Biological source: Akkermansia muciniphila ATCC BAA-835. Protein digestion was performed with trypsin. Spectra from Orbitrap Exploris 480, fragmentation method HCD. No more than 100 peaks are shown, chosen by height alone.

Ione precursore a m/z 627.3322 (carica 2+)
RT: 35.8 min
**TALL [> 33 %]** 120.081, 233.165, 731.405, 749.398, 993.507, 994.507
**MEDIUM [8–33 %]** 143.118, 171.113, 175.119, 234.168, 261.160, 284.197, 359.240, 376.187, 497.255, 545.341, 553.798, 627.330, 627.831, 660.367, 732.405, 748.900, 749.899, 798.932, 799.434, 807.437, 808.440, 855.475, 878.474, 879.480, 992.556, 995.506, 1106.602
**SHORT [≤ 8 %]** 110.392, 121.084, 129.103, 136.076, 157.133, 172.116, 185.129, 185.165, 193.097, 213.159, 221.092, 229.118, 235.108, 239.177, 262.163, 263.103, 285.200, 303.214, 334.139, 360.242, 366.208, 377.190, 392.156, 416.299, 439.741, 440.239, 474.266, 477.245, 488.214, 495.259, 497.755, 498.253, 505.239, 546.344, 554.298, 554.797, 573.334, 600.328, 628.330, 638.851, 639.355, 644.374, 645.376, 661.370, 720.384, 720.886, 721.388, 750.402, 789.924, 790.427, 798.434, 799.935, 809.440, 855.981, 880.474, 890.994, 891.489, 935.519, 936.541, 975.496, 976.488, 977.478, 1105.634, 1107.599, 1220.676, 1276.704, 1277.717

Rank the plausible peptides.
1. FLDFADEIKR [high]

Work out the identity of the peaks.
175.119 -> y1, 303.214 -> y2, 416.299 -> y3, 545.341 -> y4, 660.367 -> y5, 731.405 -> y6, 366.208 -> y6²⁺, 878.474 -> y7, 439.741 -> y7²⁺, 993.507 -> y8, 497.255 -> y8²⁺, 553.798 -> y9²⁺, 261.160 -> b2, 376.187 -> b3, 975.496 -> y8-H2O, 233.165 -> a2, 627.330 -> prec²⁺, 229.118 -> int LD, 235.108 -> int DF-CO, 263.103 -> int DF, 334.139 -> int DFA, 120.081 -> imm F, 121.084 -> imm F isotope, 234.168 -> a2 isotope, 262.163 -> b2 isotope, 377.190 -> b3 isotope, 440.239 -> y7²⁺ isotope, 497.755 -> y8²⁺ isotope, 498.253 -> y8²⁺ 2nd isotope, 546.344 -> y4 isotope, 554.298 -> y9²⁺ isotope, 554.797 -> y9²⁺ 2nd isotope, 627.831 -> prec²⁺ isotope, 628.330 -> prec²⁺ 2nd isotope, 661.370 -> y5 isotope, 732.405 -> y6 isotope, 879.480 -> y7 isotope, 994.507 -> y8 isotope, 995.506 -> y8 2nd isotope